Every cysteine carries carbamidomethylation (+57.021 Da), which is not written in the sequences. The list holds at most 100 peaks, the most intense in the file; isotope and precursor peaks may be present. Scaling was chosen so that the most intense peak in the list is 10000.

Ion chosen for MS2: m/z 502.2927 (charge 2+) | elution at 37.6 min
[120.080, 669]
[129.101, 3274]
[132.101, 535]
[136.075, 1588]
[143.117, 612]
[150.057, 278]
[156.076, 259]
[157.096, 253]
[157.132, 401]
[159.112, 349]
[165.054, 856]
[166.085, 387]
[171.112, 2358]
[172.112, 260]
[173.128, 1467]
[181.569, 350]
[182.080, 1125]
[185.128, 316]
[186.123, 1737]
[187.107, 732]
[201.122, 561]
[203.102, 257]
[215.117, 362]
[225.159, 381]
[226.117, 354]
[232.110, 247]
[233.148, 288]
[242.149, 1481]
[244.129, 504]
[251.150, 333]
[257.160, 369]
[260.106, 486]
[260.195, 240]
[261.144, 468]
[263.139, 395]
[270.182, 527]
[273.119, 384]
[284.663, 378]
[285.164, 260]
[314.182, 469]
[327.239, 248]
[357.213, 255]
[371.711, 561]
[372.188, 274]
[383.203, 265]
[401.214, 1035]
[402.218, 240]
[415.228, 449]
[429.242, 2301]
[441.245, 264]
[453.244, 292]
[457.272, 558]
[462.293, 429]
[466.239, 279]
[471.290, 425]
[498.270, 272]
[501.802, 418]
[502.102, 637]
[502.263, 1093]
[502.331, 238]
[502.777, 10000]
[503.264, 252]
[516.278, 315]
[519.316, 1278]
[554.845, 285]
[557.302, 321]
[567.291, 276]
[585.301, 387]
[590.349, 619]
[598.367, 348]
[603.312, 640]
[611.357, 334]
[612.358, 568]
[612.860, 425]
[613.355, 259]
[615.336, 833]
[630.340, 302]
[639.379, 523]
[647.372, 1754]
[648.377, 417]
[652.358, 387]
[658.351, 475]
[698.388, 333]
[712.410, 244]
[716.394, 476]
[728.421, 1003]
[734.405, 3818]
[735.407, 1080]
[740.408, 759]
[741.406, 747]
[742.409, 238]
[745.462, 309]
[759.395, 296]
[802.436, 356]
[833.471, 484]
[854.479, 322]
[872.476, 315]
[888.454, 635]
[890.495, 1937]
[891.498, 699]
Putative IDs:
  IGVSGAGKTTL, probability 0.99
Modifications: none
Calculated monoisotopic mass: 1002.5710 Da
Precursor error: -0.1 ppm
Backbone bonds with an ion: 9 of 10
Order not shown by the fragments: K8-T9
Peak labels: [(132.10, "y1"), (143.12, "a2"), (171.11, "b2"), (226.12, "int. GVS-H2O"), (233.15, "y2"), (244.13, "int. GVS"), (257.16, "int. AGK"), (270.18, "b3"), (273.12, "int. SGAG"), (314.18, "int. GAGK"), (357.21, "b4"), (462.29, "y4"), (519.32, "y5"), (590.35, "y6"), (630.34, "y7-NH3"), (647.37, "y7"), (648.38, "y7 iso1"), (716.39, "y8-H2O"), (734.41, "y8"), (735.41, "y8 iso1"), (833.47, "y9"), (854.48, "b10-H2O"), (872.48, "b10"), (890.50, "y10"), (891.50, "y10 iso1")]

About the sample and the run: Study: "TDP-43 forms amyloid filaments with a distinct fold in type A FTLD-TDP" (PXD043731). The origin of the sample is Homo sapiens. Proteolysis: chymotrypsin. Instrument and fragmentation method: Orbitrap Eclipse, HCD.